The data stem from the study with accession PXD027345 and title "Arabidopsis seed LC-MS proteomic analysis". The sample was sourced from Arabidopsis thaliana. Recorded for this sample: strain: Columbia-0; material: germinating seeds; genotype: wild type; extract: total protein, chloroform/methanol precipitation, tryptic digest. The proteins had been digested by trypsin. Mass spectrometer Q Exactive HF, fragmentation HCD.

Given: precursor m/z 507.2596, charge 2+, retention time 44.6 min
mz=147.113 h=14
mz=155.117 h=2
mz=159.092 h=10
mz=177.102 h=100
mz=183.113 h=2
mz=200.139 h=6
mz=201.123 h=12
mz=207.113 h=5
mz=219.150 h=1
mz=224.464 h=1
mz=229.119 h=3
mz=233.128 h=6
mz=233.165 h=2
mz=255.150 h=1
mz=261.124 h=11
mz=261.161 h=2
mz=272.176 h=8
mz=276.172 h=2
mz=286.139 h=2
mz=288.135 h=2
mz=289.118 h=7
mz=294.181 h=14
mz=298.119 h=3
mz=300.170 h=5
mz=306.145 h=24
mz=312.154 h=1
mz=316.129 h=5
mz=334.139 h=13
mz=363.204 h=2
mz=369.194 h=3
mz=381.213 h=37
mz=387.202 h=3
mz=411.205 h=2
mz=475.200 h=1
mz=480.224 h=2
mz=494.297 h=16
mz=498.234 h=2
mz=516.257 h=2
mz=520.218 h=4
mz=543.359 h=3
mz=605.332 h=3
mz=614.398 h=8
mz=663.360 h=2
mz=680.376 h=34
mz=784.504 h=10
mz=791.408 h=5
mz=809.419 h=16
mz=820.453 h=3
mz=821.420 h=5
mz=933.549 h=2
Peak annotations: y1 at 147.113 | imm. W at 159.092 | a2 at 177.102 | internal-IS-H2O at 183.113 | internal-IS at 201.123 | internal-WI-CO at 272.176 | y2-H2O at 276.172 | y2 at 294.181 | internal-WI at 300.170 | a3 at 306.145 | b3-H2O at 316.129 | b3 at 334.139 | y3-H2O at 363.204 | internal-WIS-H2O at 369.194 | y3 at 381.213 | internal-WIS at 387.202 | y4 at 494.297 | b4 at 520.218 | y5 at 680.376 | y6-H2O at 791.408 | y6 at 809.419
Putative IDs:
- GFEWISFK - 0.99
Mods: none | Theoretical neutral mass: 1012.5018 Da | Intensity explained: 77% | Backbone bonds with an ion: 6 of 7 | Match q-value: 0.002 | Stretches of unproven order: G1-F2